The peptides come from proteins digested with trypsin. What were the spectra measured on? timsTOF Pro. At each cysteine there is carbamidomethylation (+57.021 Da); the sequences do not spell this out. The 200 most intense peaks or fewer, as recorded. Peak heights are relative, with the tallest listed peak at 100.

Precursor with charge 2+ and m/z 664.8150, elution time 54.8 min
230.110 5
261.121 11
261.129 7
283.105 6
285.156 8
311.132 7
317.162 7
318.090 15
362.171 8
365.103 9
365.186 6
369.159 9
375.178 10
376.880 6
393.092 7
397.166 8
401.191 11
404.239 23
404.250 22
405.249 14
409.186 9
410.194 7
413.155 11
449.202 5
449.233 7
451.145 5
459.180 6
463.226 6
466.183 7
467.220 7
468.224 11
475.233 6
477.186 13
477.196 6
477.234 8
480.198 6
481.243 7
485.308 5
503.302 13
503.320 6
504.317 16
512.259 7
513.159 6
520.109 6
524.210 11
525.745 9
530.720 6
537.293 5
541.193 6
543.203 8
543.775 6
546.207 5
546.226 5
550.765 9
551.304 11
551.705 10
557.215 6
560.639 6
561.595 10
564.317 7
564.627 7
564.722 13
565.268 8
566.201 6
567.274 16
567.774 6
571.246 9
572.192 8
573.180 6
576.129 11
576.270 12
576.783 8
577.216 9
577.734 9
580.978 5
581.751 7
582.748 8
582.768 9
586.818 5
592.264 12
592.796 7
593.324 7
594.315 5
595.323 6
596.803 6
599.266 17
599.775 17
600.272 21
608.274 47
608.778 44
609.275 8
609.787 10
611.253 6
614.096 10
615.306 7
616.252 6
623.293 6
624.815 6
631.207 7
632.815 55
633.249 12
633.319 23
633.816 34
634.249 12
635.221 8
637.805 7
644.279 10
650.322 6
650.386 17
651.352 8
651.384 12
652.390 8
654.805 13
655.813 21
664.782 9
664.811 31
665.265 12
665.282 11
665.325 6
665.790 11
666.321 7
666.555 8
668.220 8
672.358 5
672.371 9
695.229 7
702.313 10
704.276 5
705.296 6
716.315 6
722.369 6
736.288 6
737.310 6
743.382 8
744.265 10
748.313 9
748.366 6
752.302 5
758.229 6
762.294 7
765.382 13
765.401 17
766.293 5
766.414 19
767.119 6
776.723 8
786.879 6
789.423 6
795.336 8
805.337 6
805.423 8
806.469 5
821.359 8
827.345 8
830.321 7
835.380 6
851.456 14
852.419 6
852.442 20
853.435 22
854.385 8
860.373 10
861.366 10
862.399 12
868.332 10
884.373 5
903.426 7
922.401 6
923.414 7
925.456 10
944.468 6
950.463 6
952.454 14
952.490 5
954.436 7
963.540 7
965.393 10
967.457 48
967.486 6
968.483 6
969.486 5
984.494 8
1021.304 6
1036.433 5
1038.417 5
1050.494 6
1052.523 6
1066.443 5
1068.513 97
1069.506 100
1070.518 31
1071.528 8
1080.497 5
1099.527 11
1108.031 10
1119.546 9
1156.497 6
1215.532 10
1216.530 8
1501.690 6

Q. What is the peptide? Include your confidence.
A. LM[Oxidation]TDSDFVSAVK, very high

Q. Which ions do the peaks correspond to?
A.
261.129 → b2
318.090 → int DSD
362.171 → b3
404.250 → y4
449.202 → a4
451.145 → int M[Oxidation]TDS
459.180 → b4-H2O
475.233 → y9-H2O++
477.196 → b4
485.308 → y5-H2O
503.320 → y5
525.745 → y10-H2O++
546.226 → b5-H2O
599.266 → y11-H2O++
599.775 → y11-NH3++
600.272 → y11-NH3++ 13C
608.274 → y11++
608.778 → y11++ 13C
609.275 → y11++ 13C2
632.815 → precursor-CH4SO++
633.319 → precursor-CH4SO++ 13C
633.816 → precursor-CH4SO++ 13C2
650.386 → y6
651.384 → y6 13C
652.390 → y6 13C2
655.813 → precursor-H2O++
765.401 → y7
852.442 → y8
967.457 → y9
1050.494 → y10-H2O
1068.513 → y10
1215.532 → y11
1216.530 → y11 13C

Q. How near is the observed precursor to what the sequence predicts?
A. Referenced to the computed m/z of 664.8238, the error is -13.2 ppm.

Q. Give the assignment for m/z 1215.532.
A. What appears at m/z 1215.532 is y11, namely the last 11 residues (MTDSDFVSAVK), charge 1+.

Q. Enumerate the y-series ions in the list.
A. y4, y5, y6, y7, y8, y9, y10 and y11.

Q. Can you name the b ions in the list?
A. b2, b3 and b4.